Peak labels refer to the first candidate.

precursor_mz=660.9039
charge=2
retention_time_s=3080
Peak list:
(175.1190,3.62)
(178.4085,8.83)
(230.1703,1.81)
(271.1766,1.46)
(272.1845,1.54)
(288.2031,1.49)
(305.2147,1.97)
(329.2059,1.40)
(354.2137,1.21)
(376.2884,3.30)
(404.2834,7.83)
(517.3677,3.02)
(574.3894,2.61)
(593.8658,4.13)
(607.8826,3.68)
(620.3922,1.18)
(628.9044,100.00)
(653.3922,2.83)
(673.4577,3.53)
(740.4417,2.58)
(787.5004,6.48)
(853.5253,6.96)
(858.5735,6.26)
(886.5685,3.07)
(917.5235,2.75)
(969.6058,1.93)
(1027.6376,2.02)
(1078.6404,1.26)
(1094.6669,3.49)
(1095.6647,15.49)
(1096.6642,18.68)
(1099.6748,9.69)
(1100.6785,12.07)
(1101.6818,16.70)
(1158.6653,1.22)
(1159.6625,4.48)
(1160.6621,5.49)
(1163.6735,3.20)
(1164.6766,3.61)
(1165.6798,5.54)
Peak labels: y1 = 175.12, y2-NH3 = 271.18, y2 = 288.20, cleaved tag = 305.21, a1 = 376.29, b1 = 404.28, b2 = 517.37, b3 = 574.39, prec-CH4SO++ = 628.90, b4 = 673.46, y7-CH4SO = 740.44, b5 = 787.50, y8-CH4SO = 853.53, a6 = 858.57, b6 = 886.57, y8 = 917.52, b7-CH4SO = 969.61
Best candidate: (tmtpro)-VLGVNVM(ox)LR
Match confidence: 0.90
Modified residues: a TMTpro tag on the N-terminus and oxidation on M7 | Elemental formula: C52[13C]7H106N14[15N]2O15S | Monoisotopic mass: 1319.7920 Da | Cleavages seen: 8 of 8 | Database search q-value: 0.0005 | Source protein: Cellular retinoic acid-binding protein 2 (CRABP2, P29373) | Protein positions: 22-30 | Taxon: Homo sapiens

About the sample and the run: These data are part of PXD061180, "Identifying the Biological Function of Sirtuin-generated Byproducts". Organism of origin: Homo sapiens. Sample details: strain: HCT116; material: cell lysate; extract: soluble fraction after 48-58 °C heat gradient; multiplexed treatments: water control, O-acetyl-ADP-ribose, ADP-ribose, nicotinamide, NAD, AMP (1 mM each). The proteins underwent trypsin digestion. The fragmentation method was HCD, and the measurements were made on Orbitrap Fusion Lumos.